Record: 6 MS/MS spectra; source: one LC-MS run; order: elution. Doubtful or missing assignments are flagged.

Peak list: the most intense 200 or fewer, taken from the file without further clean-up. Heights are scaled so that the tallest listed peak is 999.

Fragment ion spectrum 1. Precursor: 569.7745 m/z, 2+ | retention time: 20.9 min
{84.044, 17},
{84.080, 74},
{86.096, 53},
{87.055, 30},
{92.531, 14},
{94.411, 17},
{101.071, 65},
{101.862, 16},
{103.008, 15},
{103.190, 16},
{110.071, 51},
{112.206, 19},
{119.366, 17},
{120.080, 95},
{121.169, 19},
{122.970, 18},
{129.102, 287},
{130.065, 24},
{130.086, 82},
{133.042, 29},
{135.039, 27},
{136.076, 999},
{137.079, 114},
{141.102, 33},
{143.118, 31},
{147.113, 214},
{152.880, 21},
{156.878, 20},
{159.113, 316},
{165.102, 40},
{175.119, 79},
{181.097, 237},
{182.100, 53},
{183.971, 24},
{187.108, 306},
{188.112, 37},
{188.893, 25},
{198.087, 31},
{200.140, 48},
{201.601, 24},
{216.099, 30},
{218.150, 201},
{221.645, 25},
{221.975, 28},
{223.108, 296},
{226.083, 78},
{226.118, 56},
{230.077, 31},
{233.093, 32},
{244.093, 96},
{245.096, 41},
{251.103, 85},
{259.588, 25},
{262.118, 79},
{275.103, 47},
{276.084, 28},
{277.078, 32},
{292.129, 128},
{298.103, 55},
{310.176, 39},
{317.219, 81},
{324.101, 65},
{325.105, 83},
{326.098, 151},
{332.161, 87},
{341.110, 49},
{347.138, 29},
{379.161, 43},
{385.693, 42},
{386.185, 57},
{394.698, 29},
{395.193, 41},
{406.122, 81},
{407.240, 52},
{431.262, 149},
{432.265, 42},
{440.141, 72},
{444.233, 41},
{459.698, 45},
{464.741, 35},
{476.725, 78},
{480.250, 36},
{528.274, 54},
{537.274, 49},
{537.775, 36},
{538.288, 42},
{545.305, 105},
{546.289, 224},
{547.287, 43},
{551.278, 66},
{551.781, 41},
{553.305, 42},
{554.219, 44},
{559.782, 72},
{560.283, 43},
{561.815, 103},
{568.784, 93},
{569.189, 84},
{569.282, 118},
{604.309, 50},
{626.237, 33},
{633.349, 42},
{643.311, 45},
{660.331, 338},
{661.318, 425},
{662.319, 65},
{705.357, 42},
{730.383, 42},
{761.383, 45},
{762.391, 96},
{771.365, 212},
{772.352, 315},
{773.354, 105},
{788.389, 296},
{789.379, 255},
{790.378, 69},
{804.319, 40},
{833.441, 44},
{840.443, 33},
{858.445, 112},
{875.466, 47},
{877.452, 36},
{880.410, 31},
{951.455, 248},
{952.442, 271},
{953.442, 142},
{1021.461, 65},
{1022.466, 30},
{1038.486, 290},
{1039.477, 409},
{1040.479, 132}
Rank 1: VSYQDN[Deamidated]NVAK
ID confidence: high, 85%
Not ruled out: VSYQ[Deamidated]DNNVAK - very low, 5%
These differ only in where the modification sits.
Share of listed intensity explained: 57% | Measured neutral mass: 1137.534 Da
Peak annotations, assuming the first: 84.044: imm Q-NH3; 84.080: imm K-NH3; 87.055: imm N; 101.071: imm Q; 129.102: y1-H2O; 130.086: y1-NH3; 136.076: imm Y; 137.079: imm Y 13C; 147.113: y1; 159.113: a2; 187.108: b2; 188.112: b2 13C; 200.140: y2-H2O; 216.099: int(QD-CO); 218.150: y2; 223.108: int(SY-CO); 230.077: int(N[Deamidated]N); 233.093: int(SY-H2O); 244.093: int(QD); 251.103: int(SY); 292.129: int(YQ); 317.219: y3; 332.161: b3-H2O; 379.161: int(SYQ); 386.185: y7-H2O 2+; 395.193: y7 2+; 431.262: y4; 432.265: y4 13C; 476.725: y8 2+; 546.289: y5; 643.311: y6-H2O; 661.318: y6; 662.319: y6 13C; 771.365: y7-H2O; 772.352: y7-NH3; 773.354: y7-NH3 13C; 789.379: y7; 790.378: y7 13C; 804.319: b7-H2O; 952.442: y8; 953.442: y8 13C; 1021.461: y9-H2O; 1022.466: y9-H2O 13C; 1039.477: y9; 1040.479: y9 13C

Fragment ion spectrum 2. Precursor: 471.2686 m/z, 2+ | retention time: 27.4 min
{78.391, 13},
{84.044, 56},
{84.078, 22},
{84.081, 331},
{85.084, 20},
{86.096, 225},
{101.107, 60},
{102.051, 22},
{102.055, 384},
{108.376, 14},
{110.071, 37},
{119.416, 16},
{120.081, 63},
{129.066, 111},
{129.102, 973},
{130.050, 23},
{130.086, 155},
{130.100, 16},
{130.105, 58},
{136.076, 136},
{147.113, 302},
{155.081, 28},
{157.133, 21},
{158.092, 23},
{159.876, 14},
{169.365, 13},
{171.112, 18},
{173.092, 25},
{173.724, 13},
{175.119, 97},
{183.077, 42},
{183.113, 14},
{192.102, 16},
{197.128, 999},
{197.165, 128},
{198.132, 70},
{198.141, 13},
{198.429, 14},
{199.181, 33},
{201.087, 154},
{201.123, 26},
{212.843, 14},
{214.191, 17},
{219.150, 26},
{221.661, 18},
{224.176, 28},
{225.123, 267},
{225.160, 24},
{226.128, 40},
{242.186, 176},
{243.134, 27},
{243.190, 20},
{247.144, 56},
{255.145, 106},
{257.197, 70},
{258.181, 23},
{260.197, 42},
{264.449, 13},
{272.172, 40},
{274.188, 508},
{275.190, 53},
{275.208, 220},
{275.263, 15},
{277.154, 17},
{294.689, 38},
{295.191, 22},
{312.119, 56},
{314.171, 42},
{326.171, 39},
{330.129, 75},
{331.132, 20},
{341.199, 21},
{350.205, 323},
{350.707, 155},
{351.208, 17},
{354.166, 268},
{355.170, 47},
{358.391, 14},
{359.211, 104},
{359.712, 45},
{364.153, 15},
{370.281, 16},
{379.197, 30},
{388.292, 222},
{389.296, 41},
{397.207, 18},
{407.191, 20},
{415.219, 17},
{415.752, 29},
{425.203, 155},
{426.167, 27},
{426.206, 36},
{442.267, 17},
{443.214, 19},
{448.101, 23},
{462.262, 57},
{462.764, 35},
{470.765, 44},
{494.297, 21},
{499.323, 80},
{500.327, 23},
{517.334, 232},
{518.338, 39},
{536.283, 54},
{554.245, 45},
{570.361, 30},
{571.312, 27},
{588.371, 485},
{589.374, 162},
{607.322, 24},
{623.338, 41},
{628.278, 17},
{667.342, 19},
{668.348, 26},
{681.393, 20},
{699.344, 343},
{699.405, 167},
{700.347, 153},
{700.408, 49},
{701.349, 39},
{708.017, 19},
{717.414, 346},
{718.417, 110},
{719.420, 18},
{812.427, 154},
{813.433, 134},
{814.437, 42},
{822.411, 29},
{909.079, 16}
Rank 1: unknown
Measured neutral mass: 940.523 Da

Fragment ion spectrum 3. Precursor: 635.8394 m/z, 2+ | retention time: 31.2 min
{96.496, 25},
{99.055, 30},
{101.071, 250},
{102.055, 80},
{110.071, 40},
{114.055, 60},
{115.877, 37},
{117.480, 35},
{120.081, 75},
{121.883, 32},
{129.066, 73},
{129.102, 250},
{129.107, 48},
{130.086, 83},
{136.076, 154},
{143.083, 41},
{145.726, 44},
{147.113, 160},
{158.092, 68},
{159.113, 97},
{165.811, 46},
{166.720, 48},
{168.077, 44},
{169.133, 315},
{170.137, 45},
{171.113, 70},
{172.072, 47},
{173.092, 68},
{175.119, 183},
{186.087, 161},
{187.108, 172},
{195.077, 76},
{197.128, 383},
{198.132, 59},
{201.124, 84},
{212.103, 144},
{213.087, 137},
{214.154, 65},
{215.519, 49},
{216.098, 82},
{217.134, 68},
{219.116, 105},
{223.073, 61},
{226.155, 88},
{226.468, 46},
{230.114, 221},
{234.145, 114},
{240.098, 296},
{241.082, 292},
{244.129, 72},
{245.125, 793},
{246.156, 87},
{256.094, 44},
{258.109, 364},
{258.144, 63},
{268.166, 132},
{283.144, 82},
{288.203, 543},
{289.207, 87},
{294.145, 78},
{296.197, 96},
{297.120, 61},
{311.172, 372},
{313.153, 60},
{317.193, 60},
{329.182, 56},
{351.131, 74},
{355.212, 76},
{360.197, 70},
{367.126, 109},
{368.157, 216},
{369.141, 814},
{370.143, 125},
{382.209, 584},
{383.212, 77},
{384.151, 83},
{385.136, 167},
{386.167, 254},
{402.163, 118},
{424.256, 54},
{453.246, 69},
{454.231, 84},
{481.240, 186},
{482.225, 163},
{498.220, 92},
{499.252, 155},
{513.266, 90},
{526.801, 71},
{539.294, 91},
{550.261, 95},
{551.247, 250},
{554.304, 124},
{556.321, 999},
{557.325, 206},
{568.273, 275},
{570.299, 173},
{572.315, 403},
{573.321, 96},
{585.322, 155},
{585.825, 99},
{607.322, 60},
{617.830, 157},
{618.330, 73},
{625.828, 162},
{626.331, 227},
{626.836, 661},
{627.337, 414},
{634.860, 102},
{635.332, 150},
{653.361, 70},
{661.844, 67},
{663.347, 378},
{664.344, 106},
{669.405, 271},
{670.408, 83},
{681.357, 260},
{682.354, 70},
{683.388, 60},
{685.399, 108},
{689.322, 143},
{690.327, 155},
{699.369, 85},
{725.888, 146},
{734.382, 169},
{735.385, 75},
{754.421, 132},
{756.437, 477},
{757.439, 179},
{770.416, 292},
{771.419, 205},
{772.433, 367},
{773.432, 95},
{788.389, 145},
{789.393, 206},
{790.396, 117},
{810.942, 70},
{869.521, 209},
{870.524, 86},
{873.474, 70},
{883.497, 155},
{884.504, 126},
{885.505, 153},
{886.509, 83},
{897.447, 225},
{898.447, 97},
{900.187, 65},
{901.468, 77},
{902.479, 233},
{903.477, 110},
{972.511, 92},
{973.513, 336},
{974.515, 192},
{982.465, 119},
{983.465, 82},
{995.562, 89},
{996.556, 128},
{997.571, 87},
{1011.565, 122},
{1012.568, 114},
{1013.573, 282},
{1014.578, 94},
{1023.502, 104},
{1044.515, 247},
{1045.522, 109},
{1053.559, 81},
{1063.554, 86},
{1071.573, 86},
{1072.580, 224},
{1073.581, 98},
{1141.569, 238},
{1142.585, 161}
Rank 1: QEQLSIP[Oxidation]VNAR
ID confidence: very low, 35%
Not ruled out: QEQISIP[Oxidation]VNAR - very low, 35%
The sequence fits with Ile and with Leu.
Measured neutral mass: 1269.664 Da
Peak annotations, assuming the first: 101.071: a1; 102.055: imm E; 158.092: y1-NH3; 175.119: y1; 230.114: a2; 240.098: b2-H2O; 241.082: b2-NH3; 246.156: y2; 258.109: b2; 311.172: int(QLS-H2O); 329.182: int(QLS); 360.197: y3; 368.157: b3-H2O; 369.141: b3-NH3; 370.143: b3-NH3 13C; 386.167: b3; 481.240: b4-H2O; 482.225: b4-NH3; 499.252: b4; 568.273: b5-H2O; 572.315: y5; 573.321: y5 13C; 626.836: prec-H2O 2+; 627.337: prec-H2O 2+ 13C; 681.357: b6-H2O; 685.399: y6; 699.369: b6; 754.421: y7-H2O; 772.433: y7; 773.432: y7 13C; 995.562: y9-H2O; 996.556: y9-NH3; 1013.573: y9; 1014.578: y9 13C

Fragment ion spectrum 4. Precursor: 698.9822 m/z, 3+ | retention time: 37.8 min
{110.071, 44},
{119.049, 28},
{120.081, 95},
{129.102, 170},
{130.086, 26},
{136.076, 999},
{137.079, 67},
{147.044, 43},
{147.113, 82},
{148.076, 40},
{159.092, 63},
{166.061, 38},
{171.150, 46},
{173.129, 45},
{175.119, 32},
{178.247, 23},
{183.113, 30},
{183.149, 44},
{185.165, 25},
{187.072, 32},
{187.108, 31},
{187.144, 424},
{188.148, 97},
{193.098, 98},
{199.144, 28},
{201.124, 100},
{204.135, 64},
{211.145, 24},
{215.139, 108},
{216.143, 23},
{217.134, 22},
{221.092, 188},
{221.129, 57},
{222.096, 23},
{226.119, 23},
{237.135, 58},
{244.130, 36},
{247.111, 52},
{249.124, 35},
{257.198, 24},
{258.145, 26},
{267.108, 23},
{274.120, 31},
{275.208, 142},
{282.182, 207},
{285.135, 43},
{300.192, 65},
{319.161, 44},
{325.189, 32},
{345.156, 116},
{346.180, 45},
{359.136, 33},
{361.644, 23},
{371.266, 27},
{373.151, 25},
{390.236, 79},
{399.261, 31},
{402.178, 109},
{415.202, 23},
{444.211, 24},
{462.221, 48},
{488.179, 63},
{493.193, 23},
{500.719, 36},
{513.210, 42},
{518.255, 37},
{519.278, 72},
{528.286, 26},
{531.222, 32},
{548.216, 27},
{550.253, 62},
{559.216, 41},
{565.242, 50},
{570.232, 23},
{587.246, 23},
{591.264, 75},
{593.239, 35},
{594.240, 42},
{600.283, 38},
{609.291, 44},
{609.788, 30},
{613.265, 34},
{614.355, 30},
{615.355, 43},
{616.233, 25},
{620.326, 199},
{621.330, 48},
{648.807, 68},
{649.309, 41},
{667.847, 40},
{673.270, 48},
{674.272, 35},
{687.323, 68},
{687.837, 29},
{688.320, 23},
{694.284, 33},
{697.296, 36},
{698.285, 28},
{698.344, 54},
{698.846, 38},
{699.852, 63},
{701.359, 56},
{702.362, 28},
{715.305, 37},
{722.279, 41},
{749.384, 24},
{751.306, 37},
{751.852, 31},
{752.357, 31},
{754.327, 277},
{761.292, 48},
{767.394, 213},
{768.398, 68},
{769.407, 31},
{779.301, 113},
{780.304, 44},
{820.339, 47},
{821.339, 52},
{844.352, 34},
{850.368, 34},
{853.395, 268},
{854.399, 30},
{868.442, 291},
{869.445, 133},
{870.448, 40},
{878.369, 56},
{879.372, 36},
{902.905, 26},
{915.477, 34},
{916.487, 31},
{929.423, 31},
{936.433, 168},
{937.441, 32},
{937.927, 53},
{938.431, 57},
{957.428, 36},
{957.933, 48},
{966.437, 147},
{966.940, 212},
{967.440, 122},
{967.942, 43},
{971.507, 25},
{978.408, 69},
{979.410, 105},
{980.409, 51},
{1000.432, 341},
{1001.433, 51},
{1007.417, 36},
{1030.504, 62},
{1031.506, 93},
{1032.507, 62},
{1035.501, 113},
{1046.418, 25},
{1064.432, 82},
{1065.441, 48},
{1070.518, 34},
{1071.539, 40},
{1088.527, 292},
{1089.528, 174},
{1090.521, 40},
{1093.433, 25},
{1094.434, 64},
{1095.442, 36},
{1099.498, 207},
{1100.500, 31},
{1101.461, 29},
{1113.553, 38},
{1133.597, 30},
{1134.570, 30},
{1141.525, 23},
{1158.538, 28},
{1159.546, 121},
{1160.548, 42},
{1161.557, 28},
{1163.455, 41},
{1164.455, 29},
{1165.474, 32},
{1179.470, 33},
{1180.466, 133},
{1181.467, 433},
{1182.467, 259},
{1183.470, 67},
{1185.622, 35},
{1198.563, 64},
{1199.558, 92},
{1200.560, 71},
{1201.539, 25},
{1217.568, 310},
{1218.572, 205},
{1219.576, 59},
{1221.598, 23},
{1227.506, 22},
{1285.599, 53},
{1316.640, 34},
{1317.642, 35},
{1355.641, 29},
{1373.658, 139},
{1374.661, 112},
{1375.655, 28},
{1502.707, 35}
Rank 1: YGAN[Ammonia-loss]GFEGVEGYTFTEDKK
ID confidence: moderate, 70%
Not ruled out: none found
Measured neutral mass: 2093.925 Da
Peak annotations: 120.081: imm F; 129.102: y1-H2O; 130.086: y1-NH3; 136.076: imm Y; 137.079: imm Y 13C; 147.113: y1; 187.072: int(EG); 187.108: y3-NH3 2+; 193.098: a2; 221.092: b2; 221.129: int(TF-CO); 222.096: b2 13C; 244.130: int(DK); 249.124: int(TF); 257.198: y2-H2O; 274.120: b3-H2O; 275.208: y2; 373.151: int(AN[Ammonia-loss]GF); 390.236: y3; 493.193: int(FTED); 519.278: y4; 565.242: a6; 593.239: b6; 600.283: y10-H2O 2+; 609.291: y10 2+; 609.788: y10 2+ 13C; 620.326: y5; 621.330: y5 13C; 694.284: a7; 722.279: b7; 749.384: y6-H2O; 751.306: a8; 751.852: y13 2+; 752.357: y13 2+ 13C; 761.292: b8-H2O; 767.394: y6; 768.398: y6 13C; 769.407: y6 13C2; 779.301: b8; 780.304: b8 13C; 868.442: y7; 869.445: y7 13C; 870.448: y7 13C2; 878.369: b9; 879.372: b9 13C; 937.927: y17 2+; 938.431: y17 2+ 13C; 957.428: y18-H2O 2+; 957.933: y18-NH3 2+; 966.437: y18 2+; 966.940: y18 2+ 13C; 967.440: y18 2+ 13C2; 967.942: y18 2+ 13C3; 1007.417: b10; 1031.506: y8; 1032.507: y8 13C; 1046.418: b11-H2O; 1064.432: b11; 1065.441: b11 13C; 1070.518: y9-H2O; 1088.527: y9; 1089.528: y9 13C; 1199.558: y10-H2O; 1200.560: y10-H2O 13C; 1217.568: y10; 1218.572: y10 13C; 1219.576: y10 13C2; 1227.506: b12; 1316.640: y11; 1317.642: y11 13C; 1355.641: y12-H2O; 1373.658: y12; 1374.661: y12 13C; 1375.655: y12 13C2; 1502.707: y13

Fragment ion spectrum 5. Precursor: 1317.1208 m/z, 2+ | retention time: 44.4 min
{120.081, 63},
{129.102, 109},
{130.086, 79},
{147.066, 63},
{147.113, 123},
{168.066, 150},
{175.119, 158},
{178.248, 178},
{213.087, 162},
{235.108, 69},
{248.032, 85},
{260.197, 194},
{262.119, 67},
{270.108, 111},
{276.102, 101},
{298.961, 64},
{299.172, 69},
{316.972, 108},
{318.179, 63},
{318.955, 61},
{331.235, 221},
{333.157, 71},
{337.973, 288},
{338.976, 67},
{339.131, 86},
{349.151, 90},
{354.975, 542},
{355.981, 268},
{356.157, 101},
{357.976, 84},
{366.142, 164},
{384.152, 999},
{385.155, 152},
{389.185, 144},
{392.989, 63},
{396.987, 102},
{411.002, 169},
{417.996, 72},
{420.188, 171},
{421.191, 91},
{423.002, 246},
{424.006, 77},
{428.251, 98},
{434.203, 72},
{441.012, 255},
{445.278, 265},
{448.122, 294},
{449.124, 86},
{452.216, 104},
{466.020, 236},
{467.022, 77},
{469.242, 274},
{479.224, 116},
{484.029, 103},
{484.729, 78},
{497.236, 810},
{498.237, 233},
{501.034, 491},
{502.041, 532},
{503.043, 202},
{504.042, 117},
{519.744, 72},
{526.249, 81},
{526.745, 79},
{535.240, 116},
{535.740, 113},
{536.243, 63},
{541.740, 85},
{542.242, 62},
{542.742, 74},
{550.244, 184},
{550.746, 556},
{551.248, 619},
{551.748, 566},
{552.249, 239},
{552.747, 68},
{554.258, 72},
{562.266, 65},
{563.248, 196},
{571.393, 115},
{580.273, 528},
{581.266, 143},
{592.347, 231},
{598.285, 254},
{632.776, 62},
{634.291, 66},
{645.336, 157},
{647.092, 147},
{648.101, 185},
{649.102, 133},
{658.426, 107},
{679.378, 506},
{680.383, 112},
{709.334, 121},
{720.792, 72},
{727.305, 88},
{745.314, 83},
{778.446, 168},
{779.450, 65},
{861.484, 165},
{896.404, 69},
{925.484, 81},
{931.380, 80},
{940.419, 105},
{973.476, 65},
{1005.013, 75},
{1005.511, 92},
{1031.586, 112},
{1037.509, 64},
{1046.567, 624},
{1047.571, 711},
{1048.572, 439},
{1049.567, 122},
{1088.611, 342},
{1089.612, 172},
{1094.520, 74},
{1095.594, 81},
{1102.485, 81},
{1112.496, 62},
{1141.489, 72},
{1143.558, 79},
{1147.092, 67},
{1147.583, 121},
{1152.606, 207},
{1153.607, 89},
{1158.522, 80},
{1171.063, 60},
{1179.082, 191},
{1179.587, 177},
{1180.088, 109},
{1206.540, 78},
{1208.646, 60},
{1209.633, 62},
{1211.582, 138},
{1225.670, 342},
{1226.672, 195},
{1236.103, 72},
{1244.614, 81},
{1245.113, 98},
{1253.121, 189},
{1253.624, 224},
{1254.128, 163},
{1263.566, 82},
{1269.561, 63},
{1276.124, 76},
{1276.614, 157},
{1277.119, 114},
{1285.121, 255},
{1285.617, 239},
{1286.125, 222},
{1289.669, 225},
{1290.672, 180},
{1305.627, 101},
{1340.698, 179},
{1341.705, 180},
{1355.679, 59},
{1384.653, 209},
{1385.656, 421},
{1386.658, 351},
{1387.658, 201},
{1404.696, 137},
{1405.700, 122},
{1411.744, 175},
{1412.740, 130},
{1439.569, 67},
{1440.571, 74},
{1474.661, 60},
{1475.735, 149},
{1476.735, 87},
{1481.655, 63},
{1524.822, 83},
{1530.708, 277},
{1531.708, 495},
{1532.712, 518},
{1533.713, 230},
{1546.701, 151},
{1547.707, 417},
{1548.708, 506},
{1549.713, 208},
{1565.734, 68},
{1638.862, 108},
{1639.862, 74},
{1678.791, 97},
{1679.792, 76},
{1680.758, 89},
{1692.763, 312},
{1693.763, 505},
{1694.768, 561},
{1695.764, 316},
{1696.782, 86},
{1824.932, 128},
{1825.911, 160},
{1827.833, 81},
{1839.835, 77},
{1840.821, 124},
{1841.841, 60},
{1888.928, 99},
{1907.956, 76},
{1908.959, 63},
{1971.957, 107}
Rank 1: [Carbamyl]-ANGNLTMGENLADHGGLM[Oxidation]VSFNALK
ID confidence: very low, 25%
Not ruled out: none found
Measured neutral mass: 2632.227 Da
Peak annotations: 120.081: imm F; 129.102: y1-H2O; 130.086: y1-NH3; 147.113: y1; 260.197: y2; 331.235: y3; 428.251: y4-NH3; 445.278: y4; 592.347: y5; 645.336: y12 2+; 679.378: y6; 680.383: y6 13C; 778.446: y7; 779.450: y7 13C; 861.484: y8-CH4SO; 925.484: y8; 1031.586: y10-CH4SO; 1088.611: y11-CH4SO; 1089.612: y11-CH4SO 13C; 1095.594: y10; 1141.489: b11-NH3; 1152.606: y11; 1153.607: y11 13C; 1158.522: b11; 1225.670: y12-CH4SO; 1226.672: y12-CH4SO 13C; 1285.121: prec-CH4SO 2+; 1285.617: prec-CH4SO 2+ 13C; 1286.125: prec-CH4SO 2+ 13C2; 1289.669: y12; 1290.672: y12 13C; 1340.698: y13-CH4SO; 1341.705: y13-CH4SO 13C; 1404.696: y13; 1405.700: y13 13C; 1411.744: y14-CH4SO; 1412.740: y14-CH4SO 13C; 1475.735: y14; 1476.735: y14 13C; 1481.655: b14; 1524.822: y15-CH4SO; 1638.862: y16-CH4SO; 1639.862: y16-CH4SO 13C; 1824.932: y18-CH4SO; 1888.928: y18

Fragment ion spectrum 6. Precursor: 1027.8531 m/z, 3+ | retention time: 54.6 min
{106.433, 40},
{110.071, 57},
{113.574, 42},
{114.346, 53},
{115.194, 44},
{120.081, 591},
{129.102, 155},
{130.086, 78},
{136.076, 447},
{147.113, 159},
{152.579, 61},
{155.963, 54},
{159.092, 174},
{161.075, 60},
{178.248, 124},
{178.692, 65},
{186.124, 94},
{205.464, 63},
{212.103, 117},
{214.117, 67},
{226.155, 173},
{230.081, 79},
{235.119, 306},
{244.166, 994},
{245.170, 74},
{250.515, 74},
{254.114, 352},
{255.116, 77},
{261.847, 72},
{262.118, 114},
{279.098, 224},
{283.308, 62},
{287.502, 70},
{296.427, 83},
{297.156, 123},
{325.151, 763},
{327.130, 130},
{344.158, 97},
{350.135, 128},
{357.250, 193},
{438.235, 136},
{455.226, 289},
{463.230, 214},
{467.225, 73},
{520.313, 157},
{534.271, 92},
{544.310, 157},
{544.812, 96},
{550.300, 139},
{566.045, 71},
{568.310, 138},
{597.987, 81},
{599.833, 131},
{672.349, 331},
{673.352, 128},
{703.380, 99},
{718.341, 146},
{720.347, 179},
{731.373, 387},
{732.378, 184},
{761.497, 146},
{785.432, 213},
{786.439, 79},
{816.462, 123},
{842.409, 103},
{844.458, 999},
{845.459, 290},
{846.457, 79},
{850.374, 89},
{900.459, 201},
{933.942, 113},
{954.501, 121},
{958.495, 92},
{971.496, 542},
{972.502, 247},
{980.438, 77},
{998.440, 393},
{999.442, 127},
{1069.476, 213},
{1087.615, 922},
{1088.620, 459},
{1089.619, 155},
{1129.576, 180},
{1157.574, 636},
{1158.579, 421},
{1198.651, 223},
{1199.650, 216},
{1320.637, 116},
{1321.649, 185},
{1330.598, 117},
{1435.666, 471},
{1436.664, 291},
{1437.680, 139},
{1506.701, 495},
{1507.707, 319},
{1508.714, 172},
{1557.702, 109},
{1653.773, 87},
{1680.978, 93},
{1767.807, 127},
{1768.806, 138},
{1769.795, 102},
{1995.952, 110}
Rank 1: VN[Ammonia-loss]GALPHIDAWYDAFNVQPNDKLYLPK
ID confidence: low, 60%
Not ruled out: none found
Measured neutral mass: 3080.537 Da
Peak annotations: 110.071: imm H; 120.081: imm F; 129.102: y1-H2O; 130.086: y1-NH3; 136.076: imm Y; 147.113: y1; 159.092: imm W; 186.124: int(NV-CO); 212.103: int(PN); 214.117: int(NV); 226.155: y2-H2O; 235.119: int(PH); 244.166: y2; 245.170: y2 13C; 254.114: b3; 255.116: b3 13C; 262.118: int(FN); 279.098: int(YD); 297.156: a4; 325.151: b4; 327.130: int(PND); 350.135: int(YDA); 357.250: y3; 438.235: b5; 455.226: int(PNDK); 463.230: int(PHID); 520.313: y4; 534.271: int(PHIDA); 544.310: y9 2+; 544.812: y9 2+ 13C; 568.310: int(PNDKL); 599.833: y10-NH3 2+; 672.349: b7; 673.352: b7 13C; 718.341: b13 2+; 720.347: int(PHIDAW); 731.373: int(PNDKLY); 732.378: int(PNDKLY) 13C; 761.497: y6; 785.432: b8; 786.439: b8 13C; 900.459: b9; 933.942: b17 2+; 971.496: b10; 972.502: b10 13C; 1087.615: y9; 1088.620: y9 13C; 1089.619: y9 13C2; 1129.576: a11; 1157.574: b11; 1158.579: b11 13C; 1198.651: y10-NH3; 1199.650: y10-NH3 13C; 1320.637: b12; 1321.649: b12 13C; 1435.666: b13; 1436.664: b13 13C; 1437.680: b13 13C2; 1506.701: b14; 1507.707: b14 13C; 1508.714: b14 13C2; 1653.773: b15; 1767.807: b16; 1768.806: b16 13C; 1769.795: b16 13C2

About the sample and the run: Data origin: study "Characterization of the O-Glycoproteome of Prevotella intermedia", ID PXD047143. The sample originates from Prevotella intermedia ATCC 25611 = DSM 20706. The sample: strain: ATCC 25611. The protease used was trypsin. The spectra were recorded on Orbitrap Fusion Lumos.